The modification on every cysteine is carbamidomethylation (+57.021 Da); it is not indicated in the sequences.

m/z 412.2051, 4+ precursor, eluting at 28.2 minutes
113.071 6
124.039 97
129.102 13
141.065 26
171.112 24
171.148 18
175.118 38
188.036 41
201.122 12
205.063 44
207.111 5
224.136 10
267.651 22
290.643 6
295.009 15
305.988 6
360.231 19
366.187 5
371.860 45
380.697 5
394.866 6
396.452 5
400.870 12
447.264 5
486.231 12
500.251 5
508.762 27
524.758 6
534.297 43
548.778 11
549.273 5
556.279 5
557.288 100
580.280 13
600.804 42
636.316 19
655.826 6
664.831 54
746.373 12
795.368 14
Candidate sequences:
1. GM(ox)LGASPNRPDSSGKR, confident, 99%
Modified residues: oxidation on M2 | Formula: C65H112N24O24S | Theoretical neutral mass: 1644.8002 Da | Explained intensity: 68% | Bonds covered: 11 of 15 | Protein: Protein FAM219B (FAM219B, Q5XKK7) | Position in protein: 86-101 | Protein's organism: Homo sapiens | Neutral mass: 1644.791 Da
Annotated peaks: 141.065: b2-CH4SO; 171.112: int. LG; 175.118: y1; 205.063: b2; 224.136: y4^2; 267.651: y5^2; 360.231: y3; 371.860: y10^3; 400.870: y11^3; 447.264: y4; 500.251: y9-NH3^2; 508.762: y9^2; 534.297: y5; 548.778: y10-NH3^2; 549.273: p^3; 557.288: y10^2; 580.280: int. PNRPD; 600.804: y11^2; 636.316: y12^2; 655.826: y13-H2O^2; 664.831: y13^2; 746.373: y7

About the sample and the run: The origin of the sample is Homo sapiens. The digesting enzyme was trypsin. Peptide fragmentation: HCD.